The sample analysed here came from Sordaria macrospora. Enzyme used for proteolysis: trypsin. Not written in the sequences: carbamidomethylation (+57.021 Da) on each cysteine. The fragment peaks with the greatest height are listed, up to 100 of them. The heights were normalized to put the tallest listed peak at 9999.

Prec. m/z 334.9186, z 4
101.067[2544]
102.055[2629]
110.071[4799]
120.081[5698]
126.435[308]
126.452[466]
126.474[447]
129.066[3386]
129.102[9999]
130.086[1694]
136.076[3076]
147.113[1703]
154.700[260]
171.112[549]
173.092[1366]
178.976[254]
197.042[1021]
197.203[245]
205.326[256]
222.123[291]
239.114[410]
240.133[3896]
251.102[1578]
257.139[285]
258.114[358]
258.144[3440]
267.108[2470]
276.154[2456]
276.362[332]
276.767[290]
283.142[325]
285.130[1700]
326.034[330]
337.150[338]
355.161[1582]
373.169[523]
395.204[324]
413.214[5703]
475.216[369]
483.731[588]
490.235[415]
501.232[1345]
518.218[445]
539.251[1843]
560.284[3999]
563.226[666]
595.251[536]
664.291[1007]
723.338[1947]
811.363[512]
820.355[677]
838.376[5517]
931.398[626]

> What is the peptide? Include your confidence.
LGAEKDYFHEK (99%)

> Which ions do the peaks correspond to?
147.113 y1; 276.154 y2; 413.214 y3; 560.284 y4; 723.338 y5; 838.376 y6; 483.731 y7(2+); 171.112 b2; 129.102 y1-18; 130.086 y1-17; 258.144 y2-18; 395.204 y3-18; 820.355 y6-18; 475.216 y7-17(2+); 539.251 y8-18(2+); 129.066 int(GA); 239.114 int(HE-28); 267.108 int(HE); 355.161 int(EKD-18); 373.169 int(EKD); 563.226 int(DYFH); 102.055 Imm-E; 110.071 Imm-H; 120.081 Imm-F; 136.076 Imm-Y

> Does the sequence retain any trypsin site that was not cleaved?
1, located after K5.

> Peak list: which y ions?
y1, y2, y3, y4, y5, y6 and y7.